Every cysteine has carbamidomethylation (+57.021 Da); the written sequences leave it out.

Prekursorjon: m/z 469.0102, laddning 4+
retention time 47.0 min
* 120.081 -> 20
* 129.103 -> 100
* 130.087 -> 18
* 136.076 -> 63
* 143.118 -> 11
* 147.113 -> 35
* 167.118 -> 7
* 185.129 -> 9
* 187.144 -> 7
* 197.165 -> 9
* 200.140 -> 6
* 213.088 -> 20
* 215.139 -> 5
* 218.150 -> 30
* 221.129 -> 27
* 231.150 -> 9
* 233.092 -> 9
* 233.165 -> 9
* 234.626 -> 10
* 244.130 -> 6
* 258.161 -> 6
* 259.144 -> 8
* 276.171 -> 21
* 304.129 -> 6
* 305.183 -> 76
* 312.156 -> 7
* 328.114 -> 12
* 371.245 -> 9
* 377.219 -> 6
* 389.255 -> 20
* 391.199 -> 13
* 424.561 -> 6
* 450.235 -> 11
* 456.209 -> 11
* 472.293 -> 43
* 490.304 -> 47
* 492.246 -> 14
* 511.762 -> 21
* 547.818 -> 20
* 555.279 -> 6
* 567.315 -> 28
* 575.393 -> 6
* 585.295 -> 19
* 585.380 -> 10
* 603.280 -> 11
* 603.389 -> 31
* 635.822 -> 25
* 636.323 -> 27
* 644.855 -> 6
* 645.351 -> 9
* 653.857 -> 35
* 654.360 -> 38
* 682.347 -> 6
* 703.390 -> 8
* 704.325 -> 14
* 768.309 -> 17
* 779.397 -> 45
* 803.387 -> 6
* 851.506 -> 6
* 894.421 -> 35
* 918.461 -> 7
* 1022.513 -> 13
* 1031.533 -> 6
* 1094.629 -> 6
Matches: {"KFITLTFKDPDVYSAK": "firm, 99%"}
PTMs: none; Chemical formula: C89H137N19O25; Monoisotopic mass: 1872.0033 Da; Error: +4.5 ppm; Bonds covered: 14 of 15; Organism: Homo sapiens; Measured neutral mass: 1872.012 Da; Stretches of unproven order: K1-F2
Annotated peaks: 129.103 = y1-18; 305.183 = y3; 136.076 = immonium Y; 490.304 = b4; 779.397 = y7; 472.293 = b4-18; 654.360 = b11^2 13C; 147.113 = y1; 894.421 = y8; 653.857 = b11^2; 603.389 = b5; 218.150 = y2; 567.315 = y5; 636.323 = y11^2 13C; 635.822 = y11^2; 276.171 = b2; 511.762 = y9^2; 547.818 = b9^2; 389.255 = b3; 120.081 = immonium F; 213.088 = internal-DP; 585.295 = y10^2; 130.087 = y1-17; 492.246 = internal-TFKD; 391.199 = internal-FKD; 1022.513 = y9; 328.114 = internal-DPD; 450.235 = y4-18; 456.209 = internal-KDPD; 234.626 = y4^2; 585.380 = b5-18; 371.245 = b3-18; 645.351 = b11-17^2; 703.390 = b12^2; 259.144 = b2-17; 312.156 = internal-PDV; 187.144 = internal-IT-28; 244.130 = internal-KD; 1094.629 = b9; 682.347 = y6; 851.506 = b7; 575.393 = a5; 644.855 = b11-18^2; 258.161 = b2-18; 377.219 = internal-TFK; 200.140 = y2-18; 215.139 = internal-IT

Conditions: The sample material stems from Homo sapiens. These are HCD spectra.